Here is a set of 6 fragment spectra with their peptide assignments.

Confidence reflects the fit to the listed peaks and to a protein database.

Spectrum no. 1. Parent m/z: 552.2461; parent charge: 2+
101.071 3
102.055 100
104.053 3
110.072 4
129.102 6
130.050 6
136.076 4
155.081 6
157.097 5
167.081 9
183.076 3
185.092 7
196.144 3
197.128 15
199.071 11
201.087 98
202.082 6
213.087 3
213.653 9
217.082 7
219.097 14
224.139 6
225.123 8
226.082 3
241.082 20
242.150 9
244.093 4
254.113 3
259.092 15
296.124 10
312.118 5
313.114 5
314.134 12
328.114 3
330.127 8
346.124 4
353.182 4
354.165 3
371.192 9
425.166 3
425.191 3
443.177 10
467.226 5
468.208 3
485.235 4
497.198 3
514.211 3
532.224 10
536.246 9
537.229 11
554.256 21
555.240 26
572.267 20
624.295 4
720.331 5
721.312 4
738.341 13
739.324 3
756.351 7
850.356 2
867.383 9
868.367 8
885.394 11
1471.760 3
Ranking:
#1 QLENSPSEEA (0.99)
Calculated monoisotopic mass: 1102.4778 Da
Annotation:
immonium E	102.055
y2-H2O	201.087
b5-NH3	555.240
b5-H2O	554.256
b5	572.267
EE-H2O internal	241.082
EE internal	259.092
y2	219.097
b7-H2O	738.341
PSE internal	314.134
SE-H2O internal	199.071
b8	885.394
y5	532.224
PSEE internal	443.177
PSE-H2O internal	296.124
SP-H2O internal	167.081
b3	371.192
b2	242.150
b8-H2O	867.383
b8-NH3	868.367
b2-NH3	225.123
y3-H2O	330.127
SP internal	185.092
SE internal	217.082
b7	756.351
b2-H2O	224.139
NS internal	202.082
SP-CO internal	157.097
b4-H2O	467.226
EN internal	244.093
b4	485.235
SEE internal	346.124
b3-H2O	353.182
y5-H2O	514.211
b3-NH3	354.165
a1	101.071
EN-H2O internal	226.082
SEE-H2O internal	328.114
b4-NH3	468.208
b7-NH3	739.324

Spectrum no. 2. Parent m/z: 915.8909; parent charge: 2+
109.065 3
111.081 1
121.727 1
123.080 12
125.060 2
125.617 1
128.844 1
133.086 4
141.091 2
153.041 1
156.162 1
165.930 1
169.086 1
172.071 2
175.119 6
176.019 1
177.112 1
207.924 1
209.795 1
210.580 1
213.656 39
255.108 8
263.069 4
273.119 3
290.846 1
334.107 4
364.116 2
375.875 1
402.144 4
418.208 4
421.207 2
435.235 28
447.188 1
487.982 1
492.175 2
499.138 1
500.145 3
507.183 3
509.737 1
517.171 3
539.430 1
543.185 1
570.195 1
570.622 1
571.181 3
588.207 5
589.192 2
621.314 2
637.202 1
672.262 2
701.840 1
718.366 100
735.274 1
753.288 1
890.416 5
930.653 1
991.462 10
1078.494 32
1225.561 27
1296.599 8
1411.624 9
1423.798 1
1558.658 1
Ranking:
#1 NGTM[+15.9949]DAFSTGDPWPYR (0.99)
Calculated monoisotopic mass: 1829.7679 Da
Annotation:
y5	718.366
y9	1078.494
y3	435.235
y10	1225.561
y8	991.462
y12	1411.624
y11	1296.599
b3-H2O	255.108
y1	175.119
b6-H2O	588.207
y7	890.416
b4-H2O	402.144
M[+15.9949]D internal	263.069
y3-NH3	418.208
M[+15.9949]DA internal	334.107
b5-H2O	517.171
b3	273.119
y4	621.314
b6-NH3	589.192
TM[+15.9949]D internal	364.116
b2	172.071
b7	753.288
y13	1558.658
b7-H2O	735.274

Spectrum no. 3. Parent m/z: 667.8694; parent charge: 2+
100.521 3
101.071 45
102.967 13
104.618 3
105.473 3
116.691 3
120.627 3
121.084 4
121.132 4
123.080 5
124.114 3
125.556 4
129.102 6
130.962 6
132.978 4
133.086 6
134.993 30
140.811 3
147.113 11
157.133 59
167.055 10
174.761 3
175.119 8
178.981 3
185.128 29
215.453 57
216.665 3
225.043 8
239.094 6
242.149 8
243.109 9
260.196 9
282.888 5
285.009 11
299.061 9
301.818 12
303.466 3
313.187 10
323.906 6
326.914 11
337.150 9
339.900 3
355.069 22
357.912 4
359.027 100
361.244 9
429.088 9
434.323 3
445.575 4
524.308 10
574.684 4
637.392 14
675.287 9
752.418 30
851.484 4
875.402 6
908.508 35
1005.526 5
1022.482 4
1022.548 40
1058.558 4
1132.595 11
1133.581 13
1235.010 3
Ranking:
#1 ALQNGVDIYTLK (0.99)
Calculated monoisotopic mass: 1333.7242 Da
Annotation:
a2	157.133
immonium Q	101.071
y9	1022.548
y8	908.508
y6	752.418
b2	185.128
y5	637.392
y10-NH3	1133.581
y10-H2O	1132.595
y1	147.113
y4	524.308
b3	313.187
y3	361.244
y2	260.196
y1-H2O	129.102
y9-NH3	1005.526
y7	851.484

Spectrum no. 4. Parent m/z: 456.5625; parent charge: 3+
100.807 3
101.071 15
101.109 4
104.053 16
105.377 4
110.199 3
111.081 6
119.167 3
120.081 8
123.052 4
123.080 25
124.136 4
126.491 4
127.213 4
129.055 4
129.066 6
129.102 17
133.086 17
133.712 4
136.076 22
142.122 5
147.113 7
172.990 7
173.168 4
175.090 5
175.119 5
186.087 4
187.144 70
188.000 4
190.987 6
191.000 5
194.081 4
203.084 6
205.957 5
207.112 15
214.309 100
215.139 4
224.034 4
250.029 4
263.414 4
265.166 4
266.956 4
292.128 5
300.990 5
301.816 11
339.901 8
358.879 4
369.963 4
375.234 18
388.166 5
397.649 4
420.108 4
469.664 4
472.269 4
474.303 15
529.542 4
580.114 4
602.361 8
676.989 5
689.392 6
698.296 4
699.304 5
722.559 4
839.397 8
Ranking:
#1 MAGQYGASQVTVR (0.99)
Calculated monoisotopic mass: 1366.6663 Da
Annotation:
immonium Y	136.076
y3	375.234
immonium M	104.053
y4	474.303
immonium Q	101.071
y5	602.361
b2	203.084
y6	689.392
y1	175.119
a2	175.090
b4	388.166

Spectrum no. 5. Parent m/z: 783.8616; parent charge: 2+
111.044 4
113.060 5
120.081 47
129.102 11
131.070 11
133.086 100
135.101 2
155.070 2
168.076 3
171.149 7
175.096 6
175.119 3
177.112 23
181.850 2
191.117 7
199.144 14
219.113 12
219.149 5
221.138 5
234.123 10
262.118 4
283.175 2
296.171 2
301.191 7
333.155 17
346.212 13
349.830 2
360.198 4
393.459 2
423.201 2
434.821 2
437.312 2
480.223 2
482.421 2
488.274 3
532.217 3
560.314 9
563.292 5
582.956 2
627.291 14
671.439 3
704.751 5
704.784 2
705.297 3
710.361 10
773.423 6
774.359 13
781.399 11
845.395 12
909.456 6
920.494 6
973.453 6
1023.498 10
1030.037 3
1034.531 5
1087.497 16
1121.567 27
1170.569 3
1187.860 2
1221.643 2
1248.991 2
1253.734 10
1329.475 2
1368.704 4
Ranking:
#1 FANFNQAFGFM[+15.9949]TR (0.99)
Calculated monoisotopic mass: 1565.7085 Da
Annotation:
immonium F	120.081
b3	333.155
y9	1087.497
y5	627.291
y6	774.359
b2	219.113
y7	845.395
y7-CH4SO	781.399
y9-CH4SO	1023.498
y6-CH4SO	710.361
a2	191.117
y8-CH4SO	909.456
y8	973.453
y5-CH4SO	563.292
b6-NH3	705.297
y1	175.119
y10-CH4SO	1170.569
y3	423.201
b4	480.223

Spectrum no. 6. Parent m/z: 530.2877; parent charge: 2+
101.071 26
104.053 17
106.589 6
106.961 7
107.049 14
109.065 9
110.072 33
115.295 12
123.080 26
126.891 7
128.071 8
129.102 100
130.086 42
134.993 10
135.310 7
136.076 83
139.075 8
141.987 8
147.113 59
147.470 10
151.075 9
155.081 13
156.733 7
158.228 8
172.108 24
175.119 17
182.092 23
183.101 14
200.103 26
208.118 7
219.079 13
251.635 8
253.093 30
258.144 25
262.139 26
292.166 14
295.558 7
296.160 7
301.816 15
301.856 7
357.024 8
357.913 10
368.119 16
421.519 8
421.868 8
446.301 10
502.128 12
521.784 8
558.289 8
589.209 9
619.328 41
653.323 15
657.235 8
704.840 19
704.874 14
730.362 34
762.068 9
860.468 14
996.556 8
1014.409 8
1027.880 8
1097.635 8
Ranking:
#1 QALQTEIEK (0.90)
Calculated monoisotopic mass: 1058.5608 Da
Annotation:
y1-H2O	129.102
y1	147.113
y1-NH3	130.086
y5	619.328
y6-NH3	730.362
a1	101.071
b2	200.103
y2-H2O	258.144
a2	172.108
b2-H2O	182.092
b6-H2O	653.323
y7	860.468
precursor-NH3(2+)	521.784
b3-NH3	296.160

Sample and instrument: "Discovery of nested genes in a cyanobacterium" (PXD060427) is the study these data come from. In terms of species, the sample is from Synechocystis sp. PCC 6803. The protease here was trypsin. The instrument was Q Exactive HF. The peak lists were processed by MaxQuant, which moves fragments of known charge to their 1+ m/z.